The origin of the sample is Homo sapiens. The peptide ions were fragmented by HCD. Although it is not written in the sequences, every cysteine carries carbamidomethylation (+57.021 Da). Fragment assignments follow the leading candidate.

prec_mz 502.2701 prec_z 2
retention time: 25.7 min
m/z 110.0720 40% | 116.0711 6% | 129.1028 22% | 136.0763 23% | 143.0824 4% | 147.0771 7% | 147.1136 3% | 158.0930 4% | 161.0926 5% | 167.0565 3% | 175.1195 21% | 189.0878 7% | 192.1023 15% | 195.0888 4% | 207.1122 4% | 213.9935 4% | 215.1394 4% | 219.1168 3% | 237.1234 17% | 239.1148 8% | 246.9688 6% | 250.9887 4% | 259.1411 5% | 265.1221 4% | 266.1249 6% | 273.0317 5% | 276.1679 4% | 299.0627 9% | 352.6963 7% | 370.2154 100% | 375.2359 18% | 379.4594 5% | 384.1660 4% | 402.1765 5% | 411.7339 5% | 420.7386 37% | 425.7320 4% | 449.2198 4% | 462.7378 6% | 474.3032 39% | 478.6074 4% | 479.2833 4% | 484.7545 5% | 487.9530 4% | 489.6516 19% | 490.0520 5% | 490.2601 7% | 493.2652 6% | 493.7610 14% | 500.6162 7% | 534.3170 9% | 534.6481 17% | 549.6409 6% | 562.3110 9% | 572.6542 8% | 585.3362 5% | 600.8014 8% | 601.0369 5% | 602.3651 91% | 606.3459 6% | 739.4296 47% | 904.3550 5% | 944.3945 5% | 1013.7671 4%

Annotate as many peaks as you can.
175.1195 y1 | 276.1679 y2 | 375.2359 y3 | 474.3032 y4 | 602.3651 y5 | 739.4296 y6 | 370.2154 y6++ | 420.7386 y7++ | 265.1221 b2 | 402.1765 b3 | 158.0930 y1-NH3 | 259.1411 y2-NH3 | 585.3362 y5-NH3 | 411.7339 y7-H2O++ | 384.1660 b3-H2O | 237.1234 a2 | 493.2652 prec-H2O++ | 493.7610 prec-NH3++ | 239.1148 internal TH | 266.1249 internal HQ | 110.0720 Imm-H | 136.0763 Imm-Y

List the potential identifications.
YTHQVVTR [confident, 99%]